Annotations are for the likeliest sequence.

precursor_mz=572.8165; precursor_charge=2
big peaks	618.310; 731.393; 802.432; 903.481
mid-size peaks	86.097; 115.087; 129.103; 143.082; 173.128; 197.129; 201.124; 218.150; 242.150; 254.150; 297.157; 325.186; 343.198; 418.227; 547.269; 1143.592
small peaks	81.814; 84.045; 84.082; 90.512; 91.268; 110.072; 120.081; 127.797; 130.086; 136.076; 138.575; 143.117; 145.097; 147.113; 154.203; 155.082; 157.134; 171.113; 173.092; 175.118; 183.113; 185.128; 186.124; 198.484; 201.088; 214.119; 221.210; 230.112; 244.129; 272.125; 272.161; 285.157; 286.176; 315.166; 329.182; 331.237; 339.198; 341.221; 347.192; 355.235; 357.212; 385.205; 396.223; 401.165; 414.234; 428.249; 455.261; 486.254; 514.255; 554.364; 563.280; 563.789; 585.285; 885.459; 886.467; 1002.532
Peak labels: 147.11 y1 +K, 218.15 y2 +A, 347.19 y3 +E, 418.23 y4 +A, 547.27 y5 +E, 618.31 y6 +A, 731.39 y7 +L, 802.43 y8 +A, 903.48 y9 +T, 143.08 b2 +AA, 242.15 b3 +V, 343.20 b4 +T, 414.23 b5 +A, 129.10 y1-H2O, 130.09 y1-NH3, 201.12 y2-NH3, 329.18 y3-H2O, 885.46 y9-H2O, 325.19 b4-H2O, 396.22 b5-H2O, 115.09 a2, 143.12 AV-CO internal, 145.10 TA-CO internal, 155.08 TA-H2O internal, 157.13 AL-CO internal, 171.11 AV internal, 173.09 TA internal, 185.13 AL internal, 201.09 AE internal, 254.15 AVT-H2O internal, 272.13 AEA internal, 272.16 AVT internal, 286.18 TAL internal, 357.21 TALA internal, 385.21 ALAE internal, 401.17 AEAE internal, 84.05 E-H2O immonium, 84.08 K-NH3 immonium, 86.10 L/I immonium
Candidate: AAVTALAEAEAK (99%)
PTMs: none
Calculated mass: 1143.6136 Da
Error: +4.3 ppm
Share of listed intensity explained: 74%
Backbone bonds with an ion: 10 of 11
Protein: Orotidine 5'-phosphate decarboxylase (BJF96_g406, A0A2J8CIQ9)
Position in protein: 136-147
Precursor neutral mass: 1143.618 Da
Order not shown by the fragments: none

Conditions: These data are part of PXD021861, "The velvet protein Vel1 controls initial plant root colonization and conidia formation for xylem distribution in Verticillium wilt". Species sampled: Verticillium dahliae JR2. Experimental condition: strain: JR2; material: mycelium; medium: potato dextrose medium; time: 72 h growth; extract: GFP-Trap affinity pull-down. Cleavage enzyme: trypsin. MS instrument: Q Exactive HF. The software merged each recognised isotope cluster into one peak at charge 1.